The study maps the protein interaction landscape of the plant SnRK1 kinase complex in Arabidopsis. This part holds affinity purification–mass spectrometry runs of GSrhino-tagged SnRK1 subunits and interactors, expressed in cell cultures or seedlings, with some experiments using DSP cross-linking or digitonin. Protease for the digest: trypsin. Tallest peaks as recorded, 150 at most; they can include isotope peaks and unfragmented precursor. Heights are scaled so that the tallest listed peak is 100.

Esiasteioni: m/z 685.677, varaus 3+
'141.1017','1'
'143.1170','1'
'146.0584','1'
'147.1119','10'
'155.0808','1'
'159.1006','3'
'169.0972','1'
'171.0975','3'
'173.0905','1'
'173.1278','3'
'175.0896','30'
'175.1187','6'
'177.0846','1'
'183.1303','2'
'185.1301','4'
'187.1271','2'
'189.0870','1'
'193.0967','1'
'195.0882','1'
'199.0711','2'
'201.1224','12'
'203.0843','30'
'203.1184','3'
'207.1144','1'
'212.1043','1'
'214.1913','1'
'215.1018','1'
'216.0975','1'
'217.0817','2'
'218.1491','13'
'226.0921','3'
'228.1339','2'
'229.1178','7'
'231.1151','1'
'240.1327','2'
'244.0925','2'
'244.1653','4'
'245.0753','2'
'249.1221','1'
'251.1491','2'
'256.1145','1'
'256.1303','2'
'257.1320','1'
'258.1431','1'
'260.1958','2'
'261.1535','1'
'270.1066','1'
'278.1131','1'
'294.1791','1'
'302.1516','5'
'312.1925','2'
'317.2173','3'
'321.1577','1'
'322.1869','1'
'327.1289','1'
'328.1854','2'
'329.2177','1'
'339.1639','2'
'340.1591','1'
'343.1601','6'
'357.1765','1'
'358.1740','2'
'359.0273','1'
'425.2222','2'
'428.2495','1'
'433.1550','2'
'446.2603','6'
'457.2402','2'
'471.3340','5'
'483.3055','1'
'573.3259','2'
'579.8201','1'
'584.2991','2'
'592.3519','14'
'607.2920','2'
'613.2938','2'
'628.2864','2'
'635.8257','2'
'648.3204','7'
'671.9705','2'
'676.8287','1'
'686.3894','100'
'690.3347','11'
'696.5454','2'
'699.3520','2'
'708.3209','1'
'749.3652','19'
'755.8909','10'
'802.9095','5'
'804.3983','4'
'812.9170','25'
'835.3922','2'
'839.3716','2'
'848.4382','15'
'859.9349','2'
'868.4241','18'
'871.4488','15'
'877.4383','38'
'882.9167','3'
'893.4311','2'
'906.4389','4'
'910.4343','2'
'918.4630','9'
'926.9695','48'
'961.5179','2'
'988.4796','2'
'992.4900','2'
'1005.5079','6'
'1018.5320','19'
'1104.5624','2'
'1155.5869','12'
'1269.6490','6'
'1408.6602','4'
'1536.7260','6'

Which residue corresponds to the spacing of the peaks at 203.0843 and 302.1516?
The spacing comes out at 99.0673. That corresponds to valine (V), residue mass 99.0684.

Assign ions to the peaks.
y1 +K (147.1119); y2 +A (218.1491); y3 +V (317.2173); y4 +E (446.2603); y6 +SD (648.3204); y7 +T (749.3652); y8 +V (848.4382); y9 +I (961.5179); y10 +G (1018.5320); y11 +H (1155.5869); y12 +N (1269.6490); y13^2+ +Q (699.3520); y14^2+ +L (755.8909); y15^2+ +N (812.9170); y16^2+ +E (877.4383); y17^2+ +V (926.9695); y18^2+ +M (992.4900); b2 +AM (203.0843); b3 +V (302.1516); y2-17 (201.1224); y4-18 (428.2495); y15-17^2+ (804.3983); y16-18^2+ (868.4241); y17-17^2+ (918.4630); b17-18^2+ (910.4343); a2 (175.0896); internal TS (189.0870); internal HG (195.0882); internal MV-28 (203.1184); internal EN-28 (216.0975); internal DE-28 (217.0817); internal NL (228.1339); internal VE (229.1178); internal MV (231.1151); internal EN (244.0925); internal DE (245.0753); internal ENL-18 (339.1639); internal VEN (343.1601); internal ENL (357.1765); internal TSDE (433.1550)

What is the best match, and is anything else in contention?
{"AMVENLQNHGIVTSDEVAK": "99%"}

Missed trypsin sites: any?
No, none.

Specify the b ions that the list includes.
b2 and b3.

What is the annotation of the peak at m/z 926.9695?
m/z 926.9695 is labelled y17^2+, which refers to the last 17 residues (VENLQNHGIVTSDEVAK), charge 2+.

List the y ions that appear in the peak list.
y1, y2, y3, y4, y6, y7, y8, y9, y10, y11, y12, y13, y14, y15, y16, y17 and y18.